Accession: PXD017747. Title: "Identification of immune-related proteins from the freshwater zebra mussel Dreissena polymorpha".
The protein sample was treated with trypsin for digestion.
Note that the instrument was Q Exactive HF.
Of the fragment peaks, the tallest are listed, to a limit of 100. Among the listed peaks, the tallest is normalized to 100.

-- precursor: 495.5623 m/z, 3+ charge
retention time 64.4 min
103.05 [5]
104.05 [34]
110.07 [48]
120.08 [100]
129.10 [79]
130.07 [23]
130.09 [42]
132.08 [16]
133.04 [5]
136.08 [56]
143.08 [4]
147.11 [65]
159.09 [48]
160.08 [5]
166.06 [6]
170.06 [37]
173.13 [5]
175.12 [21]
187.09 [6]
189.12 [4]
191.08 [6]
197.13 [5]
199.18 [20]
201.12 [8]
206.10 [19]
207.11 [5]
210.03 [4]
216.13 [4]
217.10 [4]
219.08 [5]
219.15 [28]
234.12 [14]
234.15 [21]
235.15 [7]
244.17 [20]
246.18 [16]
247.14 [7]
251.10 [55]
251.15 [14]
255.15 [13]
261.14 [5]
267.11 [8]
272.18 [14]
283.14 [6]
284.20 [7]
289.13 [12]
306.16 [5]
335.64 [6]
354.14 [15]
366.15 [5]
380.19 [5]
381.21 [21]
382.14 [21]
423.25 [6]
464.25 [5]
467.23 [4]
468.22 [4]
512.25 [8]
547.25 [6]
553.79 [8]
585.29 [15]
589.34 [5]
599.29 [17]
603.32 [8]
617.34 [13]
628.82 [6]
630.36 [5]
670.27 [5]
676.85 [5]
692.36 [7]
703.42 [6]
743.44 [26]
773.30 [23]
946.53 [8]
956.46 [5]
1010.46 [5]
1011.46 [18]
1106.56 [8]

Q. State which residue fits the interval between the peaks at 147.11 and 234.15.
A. Gap 87.04: serine (S), residue mass 87.03.

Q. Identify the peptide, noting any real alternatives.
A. DYIHEDISMFSK (very high, 99%)

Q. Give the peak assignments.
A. 104.05 immonium M | 110.07 immonium H | 120.08 immonium F | 129.10 y1-18 | 130.09 y1-17 | 136.08 immonium Y | 147.11 y1 | 173.13 internal-IS-28 | 191.08 internal-SM-28 | 201.12 internal-IS | 216.13 y2-18 | 219.08 internal-SM | 234.15 y2 | 251.10 a2 | 251.15 internal-IH | 267.11 internal-HE | 366.15 internal-SMF | 380.19 internal-IHE | 381.21 y3 | 382.14 internal-HED | 512.25 y4 | 547.25 y9(2+) | 599.29 y5 | 773.30 b6

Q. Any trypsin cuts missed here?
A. No site was missed.